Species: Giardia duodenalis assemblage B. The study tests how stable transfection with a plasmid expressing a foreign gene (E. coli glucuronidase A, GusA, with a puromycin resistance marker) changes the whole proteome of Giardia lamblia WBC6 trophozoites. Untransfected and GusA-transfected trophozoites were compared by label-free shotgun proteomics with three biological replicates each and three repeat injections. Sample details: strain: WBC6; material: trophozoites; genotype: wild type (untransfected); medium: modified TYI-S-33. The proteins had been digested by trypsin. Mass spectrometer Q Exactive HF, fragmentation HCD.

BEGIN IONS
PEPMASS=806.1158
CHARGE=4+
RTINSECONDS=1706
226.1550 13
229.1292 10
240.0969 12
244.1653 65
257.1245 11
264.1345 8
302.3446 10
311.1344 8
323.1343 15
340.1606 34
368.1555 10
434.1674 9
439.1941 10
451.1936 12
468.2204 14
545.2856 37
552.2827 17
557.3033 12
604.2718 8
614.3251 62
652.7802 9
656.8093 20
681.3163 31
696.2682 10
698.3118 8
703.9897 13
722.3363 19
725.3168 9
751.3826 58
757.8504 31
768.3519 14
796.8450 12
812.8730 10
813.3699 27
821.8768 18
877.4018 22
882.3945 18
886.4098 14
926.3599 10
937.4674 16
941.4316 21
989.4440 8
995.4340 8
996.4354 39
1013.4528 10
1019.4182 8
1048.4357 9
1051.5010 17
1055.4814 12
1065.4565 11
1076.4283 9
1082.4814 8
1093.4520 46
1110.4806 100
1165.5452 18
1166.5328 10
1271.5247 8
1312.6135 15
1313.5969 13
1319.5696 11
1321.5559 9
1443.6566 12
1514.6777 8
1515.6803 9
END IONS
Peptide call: ALTDH[Oxidation]ESNNNPNQQQAMFNNWHGGQQPK (0.85); ALTDHESNNNP[Oxidation]NQQQAMFNNWHGGQQPK (0.05)
The peaks do not settle the modification site.
Formula: C134H197N45O47S
Monoisotopic mass: 3220.4129 Da
Bonds covered: 12 of 27
Neutral mass: 3220.434 Da
Order taken from the database: A1-N10, P11-Q14, G24-Q26, P27-K28
Annotation for the leading candidate:
226.1550	y2-H2O
244.1653	y2
340.1606	internal PNQ
468.2204	internal PNQQ
557.3033	y5
614.3251	y6
656.8093	y11++
703.9897	y18+++
722.3363	y12++
751.3826	y7
757.8504	y13++
813.3699	y14-NH3++
821.8768	y14++
877.4018	y15-NH3++
937.4674	y8
941.4316	y16-NH3++
1051.5010	y9
1055.4814	y18++
1165.5452	y10
1312.6135	y11
1443.6566	y12
1514.6777	y13
1515.6803	y13 iso1